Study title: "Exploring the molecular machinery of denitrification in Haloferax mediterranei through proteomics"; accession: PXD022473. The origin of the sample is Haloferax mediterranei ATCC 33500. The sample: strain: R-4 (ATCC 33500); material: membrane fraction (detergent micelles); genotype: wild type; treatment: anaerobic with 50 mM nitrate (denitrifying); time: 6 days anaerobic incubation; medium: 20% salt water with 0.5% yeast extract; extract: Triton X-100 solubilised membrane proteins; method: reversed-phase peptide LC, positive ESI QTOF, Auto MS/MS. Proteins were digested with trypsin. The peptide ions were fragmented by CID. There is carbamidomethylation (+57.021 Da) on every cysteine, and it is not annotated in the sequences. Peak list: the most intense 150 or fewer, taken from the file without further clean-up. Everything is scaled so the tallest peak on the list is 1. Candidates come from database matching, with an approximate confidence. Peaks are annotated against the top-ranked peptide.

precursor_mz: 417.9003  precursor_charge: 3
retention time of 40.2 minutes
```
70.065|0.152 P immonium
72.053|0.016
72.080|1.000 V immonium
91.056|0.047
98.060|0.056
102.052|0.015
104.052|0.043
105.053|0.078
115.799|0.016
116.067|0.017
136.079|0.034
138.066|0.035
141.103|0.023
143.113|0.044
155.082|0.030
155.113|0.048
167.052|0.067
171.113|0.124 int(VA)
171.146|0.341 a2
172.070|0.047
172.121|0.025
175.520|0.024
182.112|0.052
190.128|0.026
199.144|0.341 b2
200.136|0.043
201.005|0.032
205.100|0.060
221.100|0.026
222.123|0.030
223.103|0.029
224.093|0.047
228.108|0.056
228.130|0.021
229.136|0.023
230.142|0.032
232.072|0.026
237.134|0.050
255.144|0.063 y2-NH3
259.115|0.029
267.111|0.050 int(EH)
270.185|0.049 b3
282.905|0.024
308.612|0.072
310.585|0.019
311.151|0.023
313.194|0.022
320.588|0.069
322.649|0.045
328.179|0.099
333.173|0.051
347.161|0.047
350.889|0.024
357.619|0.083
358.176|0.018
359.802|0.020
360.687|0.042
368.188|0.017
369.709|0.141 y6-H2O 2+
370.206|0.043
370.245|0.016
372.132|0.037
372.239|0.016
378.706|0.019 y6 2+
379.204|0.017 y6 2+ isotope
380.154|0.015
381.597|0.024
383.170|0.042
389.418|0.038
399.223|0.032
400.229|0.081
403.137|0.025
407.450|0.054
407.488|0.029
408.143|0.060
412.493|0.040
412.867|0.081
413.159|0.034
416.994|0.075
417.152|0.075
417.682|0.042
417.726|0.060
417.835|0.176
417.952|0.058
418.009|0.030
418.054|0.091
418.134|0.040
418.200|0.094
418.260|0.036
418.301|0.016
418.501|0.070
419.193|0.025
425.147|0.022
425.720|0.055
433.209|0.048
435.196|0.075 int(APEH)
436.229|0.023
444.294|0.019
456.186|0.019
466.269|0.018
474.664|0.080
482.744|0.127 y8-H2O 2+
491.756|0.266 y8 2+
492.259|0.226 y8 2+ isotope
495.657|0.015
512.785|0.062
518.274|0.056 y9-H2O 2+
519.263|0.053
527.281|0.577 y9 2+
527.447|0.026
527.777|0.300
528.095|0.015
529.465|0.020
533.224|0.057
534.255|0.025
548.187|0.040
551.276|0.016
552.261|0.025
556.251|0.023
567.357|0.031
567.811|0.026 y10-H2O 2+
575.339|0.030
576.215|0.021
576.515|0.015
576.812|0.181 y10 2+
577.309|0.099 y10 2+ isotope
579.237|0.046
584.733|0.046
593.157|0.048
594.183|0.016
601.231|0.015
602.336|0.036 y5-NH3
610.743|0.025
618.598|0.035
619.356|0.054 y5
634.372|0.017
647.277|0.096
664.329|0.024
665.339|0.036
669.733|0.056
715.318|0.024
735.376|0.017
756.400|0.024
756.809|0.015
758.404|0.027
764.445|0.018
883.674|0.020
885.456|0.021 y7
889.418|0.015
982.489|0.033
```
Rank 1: VVAPEHTFVPR (confidence 90%)
Chemical formula: C58H90N16O15
Calculated mass: 1250.6772 Da
Mass error: +1.5 ppm
Intensity explained: 44%
Bonds covered: 6 of 10
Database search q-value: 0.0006
Protein: tRNA-splicing endonuclease (endA, I3R8Q0)
Order taken from the database: T7-R11